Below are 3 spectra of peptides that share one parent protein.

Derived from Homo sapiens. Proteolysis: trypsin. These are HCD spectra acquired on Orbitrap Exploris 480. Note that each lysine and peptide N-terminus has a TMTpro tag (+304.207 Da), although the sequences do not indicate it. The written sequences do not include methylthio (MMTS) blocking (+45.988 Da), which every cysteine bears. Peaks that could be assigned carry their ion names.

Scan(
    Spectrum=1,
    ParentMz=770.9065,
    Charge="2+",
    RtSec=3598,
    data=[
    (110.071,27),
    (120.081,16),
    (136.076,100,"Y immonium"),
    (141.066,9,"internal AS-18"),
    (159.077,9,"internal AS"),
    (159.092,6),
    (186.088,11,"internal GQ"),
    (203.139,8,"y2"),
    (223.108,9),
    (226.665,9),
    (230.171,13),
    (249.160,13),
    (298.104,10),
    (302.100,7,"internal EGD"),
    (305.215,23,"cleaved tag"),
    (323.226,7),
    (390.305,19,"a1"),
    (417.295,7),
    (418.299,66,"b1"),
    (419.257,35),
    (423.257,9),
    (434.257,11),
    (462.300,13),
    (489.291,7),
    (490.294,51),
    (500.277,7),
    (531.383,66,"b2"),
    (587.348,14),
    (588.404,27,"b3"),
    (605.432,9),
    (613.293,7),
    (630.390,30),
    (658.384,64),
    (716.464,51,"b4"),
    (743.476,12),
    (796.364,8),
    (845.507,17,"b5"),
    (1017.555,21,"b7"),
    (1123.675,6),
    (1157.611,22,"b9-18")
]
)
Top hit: ILGQEGDASYLA (near certain)

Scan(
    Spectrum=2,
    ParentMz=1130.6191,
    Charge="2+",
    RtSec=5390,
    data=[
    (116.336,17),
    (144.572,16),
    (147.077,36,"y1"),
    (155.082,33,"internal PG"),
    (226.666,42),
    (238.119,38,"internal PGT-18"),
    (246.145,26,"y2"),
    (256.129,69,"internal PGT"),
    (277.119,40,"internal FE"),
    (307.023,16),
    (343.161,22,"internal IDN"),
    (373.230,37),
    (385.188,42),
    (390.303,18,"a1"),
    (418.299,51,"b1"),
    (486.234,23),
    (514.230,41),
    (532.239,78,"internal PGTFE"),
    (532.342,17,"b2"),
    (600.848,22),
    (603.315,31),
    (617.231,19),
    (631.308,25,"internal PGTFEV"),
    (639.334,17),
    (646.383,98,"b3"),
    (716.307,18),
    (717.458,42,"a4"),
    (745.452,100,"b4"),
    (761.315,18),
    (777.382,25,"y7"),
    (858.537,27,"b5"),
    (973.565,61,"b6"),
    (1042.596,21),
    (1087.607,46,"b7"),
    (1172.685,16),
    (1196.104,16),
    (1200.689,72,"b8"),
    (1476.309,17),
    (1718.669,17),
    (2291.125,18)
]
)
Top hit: INNVIDNLIVAPGTFEVQ (near certain)

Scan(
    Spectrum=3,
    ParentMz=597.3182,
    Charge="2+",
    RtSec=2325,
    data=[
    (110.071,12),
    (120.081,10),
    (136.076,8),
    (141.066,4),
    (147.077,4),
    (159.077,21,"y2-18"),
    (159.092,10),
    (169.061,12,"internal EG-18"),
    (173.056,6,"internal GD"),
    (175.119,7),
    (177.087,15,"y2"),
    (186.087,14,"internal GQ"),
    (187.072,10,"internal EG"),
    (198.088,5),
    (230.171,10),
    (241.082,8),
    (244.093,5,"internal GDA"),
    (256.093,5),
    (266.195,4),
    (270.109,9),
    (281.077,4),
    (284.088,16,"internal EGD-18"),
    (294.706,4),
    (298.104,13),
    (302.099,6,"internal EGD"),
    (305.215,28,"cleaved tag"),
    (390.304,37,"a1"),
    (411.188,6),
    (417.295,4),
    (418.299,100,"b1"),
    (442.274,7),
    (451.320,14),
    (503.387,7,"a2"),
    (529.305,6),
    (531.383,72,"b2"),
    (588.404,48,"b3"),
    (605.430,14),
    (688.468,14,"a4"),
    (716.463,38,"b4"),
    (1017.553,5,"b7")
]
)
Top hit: ILGQEGDAS (near certain)

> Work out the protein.
Interleukin enhancer-binding factor 2 (ILF2, Q12905).

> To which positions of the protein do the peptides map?
INNVIDNLIVAPGTFEVQ (81-98), ILGQEGDAS (329-337), ILGQEGDASYLA (329-340).

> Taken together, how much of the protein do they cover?
30 of 390 residues, which is 8%.